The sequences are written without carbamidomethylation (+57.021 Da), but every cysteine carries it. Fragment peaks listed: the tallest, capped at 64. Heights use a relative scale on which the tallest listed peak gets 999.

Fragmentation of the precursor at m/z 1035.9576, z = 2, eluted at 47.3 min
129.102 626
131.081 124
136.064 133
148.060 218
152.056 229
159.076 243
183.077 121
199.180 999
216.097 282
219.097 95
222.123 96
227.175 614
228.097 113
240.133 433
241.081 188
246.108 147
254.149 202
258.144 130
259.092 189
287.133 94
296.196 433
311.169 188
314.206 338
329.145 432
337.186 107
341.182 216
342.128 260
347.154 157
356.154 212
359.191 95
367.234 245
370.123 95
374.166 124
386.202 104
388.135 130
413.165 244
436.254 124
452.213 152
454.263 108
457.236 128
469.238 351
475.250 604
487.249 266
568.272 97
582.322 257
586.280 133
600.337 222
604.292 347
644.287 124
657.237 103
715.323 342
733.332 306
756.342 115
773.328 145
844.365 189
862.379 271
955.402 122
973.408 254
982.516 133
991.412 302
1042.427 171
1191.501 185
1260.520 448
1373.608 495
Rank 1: LLSASQLS(+79.97)AEEEEEKQAE (confidence 0.99)
Modified residues: phosphorylation on S8
Chemical formula: C82H136N21O39P
Mass error: -1.7 ppm
Explained intensity: 71%
Bond coverage: 12 of 17
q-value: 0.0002
Order not shown by the fragments: A4-Q6, L7-S8, A9-E10
Ions assigned: {"y1": 148.06, "y2": 219.10, "y3": 347.15, "y4": 475.25, "y5": 604.29, "y6": 733.33, "y7": 862.38, "y8": 991.41, "y10": 1191.50, "b2": 227.18, "b3": 314.21, "b6": 600.34, "y3-H2O": 329.15, "y4-H2O": 457.24, "y5-H2O": 586.28, "y6-H2O": 715.32, "y7-H2O": 844.37, "y8-H2O": 973.41, "y11-H3PO4": 1260.52, "y12-H3PO4": 1373.61, "b3-H2O": 296.20, "b4-H2O": 367.23, "b5-H2O": 454.26, "b6-H2O": 582.32, "b10-H3PO4": 982.52, "a2": 199.18, "internal-SA-CO": 131.08, "internal-SA": 159.08, "internal-SQ": 216.10, "internal-SAS-H2O": 228.10, "internal-EK-H2O": 240.13, "internal-EE-H2O": 241.08, "internal-SAS": 246.11, "internal-EK": 258.14, "internal-EE": 259.09, "internal-ASQ": 287.13, "internal-LSAS": 359.19, "internal-EEE-H2O": 370.12, "internal-SASQ": 374.17, "internal-EKQ": 386.20, "internal-EEE": 388.14}

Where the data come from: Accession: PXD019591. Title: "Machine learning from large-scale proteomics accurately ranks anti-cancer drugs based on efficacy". Sampled organism(s): Homo sapiens. The sample: material: cancer cell line. Protein digestion was performed with trypsin. MS instrument: Q Exactive Plus.